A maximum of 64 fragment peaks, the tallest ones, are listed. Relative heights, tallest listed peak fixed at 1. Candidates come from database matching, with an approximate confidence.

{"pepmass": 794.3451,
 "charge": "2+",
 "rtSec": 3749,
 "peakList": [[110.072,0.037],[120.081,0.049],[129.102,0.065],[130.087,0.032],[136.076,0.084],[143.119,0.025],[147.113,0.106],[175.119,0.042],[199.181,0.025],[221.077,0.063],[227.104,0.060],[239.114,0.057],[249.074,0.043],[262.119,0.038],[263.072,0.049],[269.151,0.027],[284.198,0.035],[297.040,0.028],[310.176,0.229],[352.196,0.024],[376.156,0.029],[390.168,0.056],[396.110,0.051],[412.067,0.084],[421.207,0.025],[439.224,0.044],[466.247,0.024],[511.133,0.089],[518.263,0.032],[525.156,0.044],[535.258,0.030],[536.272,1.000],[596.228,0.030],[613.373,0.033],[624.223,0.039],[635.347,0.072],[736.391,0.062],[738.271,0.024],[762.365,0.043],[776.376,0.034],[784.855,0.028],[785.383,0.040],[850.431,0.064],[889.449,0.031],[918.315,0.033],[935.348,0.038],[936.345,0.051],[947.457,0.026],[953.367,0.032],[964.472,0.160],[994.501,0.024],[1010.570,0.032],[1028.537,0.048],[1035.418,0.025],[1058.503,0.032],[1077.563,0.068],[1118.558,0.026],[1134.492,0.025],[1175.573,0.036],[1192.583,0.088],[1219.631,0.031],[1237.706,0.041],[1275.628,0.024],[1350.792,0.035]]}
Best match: VC[Methylthio]M[Oxidation]DLNNTVPEYK
P(correct): 99%
Molecular formula: C66H106N16O23S3
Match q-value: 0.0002
Protein: Guanine deaminase (Gda, Q9WTT6)
Residues: 169-181
Observed mass: 1586.676 Da
Identified fragments:
129.102 y1-H2O
130.087 y1-NH3
136.076 immonium Y
147.113 y1
221.077 a2
227.104 int(PE)
249.074 b2
263.072 int(M[Oxidation]D)
297.040 int(C[Methylthio]M[Oxidation])
310.176 y2
376.156 int(M[Oxidation]DL)
390.168 int(PEY)
396.110 b3
412.067 int(C[Methylthio]M[Oxidation]D)
421.207 y3-H2O
439.224 y3
511.133 b4
518.263 y4-H2O
525.156 int(C[Methylthio]M[Oxidation]DL)
536.272 y4
596.228 a5
624.223 b5
635.347 y5
736.391 y6
738.271 b6
850.431 y7
935.348 b8-H2O
947.457 y8-NH3
953.367 b8
964.472 y8
1077.563 y9
1175.573 y10-NH3
1192.583 y10
1275.628 y11-CH4SO

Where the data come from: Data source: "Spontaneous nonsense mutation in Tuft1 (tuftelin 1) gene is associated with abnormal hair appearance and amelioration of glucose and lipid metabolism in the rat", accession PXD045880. Source species: Rattus norvegicus. Proteins were digested with trypsin. Instrument = Orbitrap Exploris 480; fragmentation = HCD.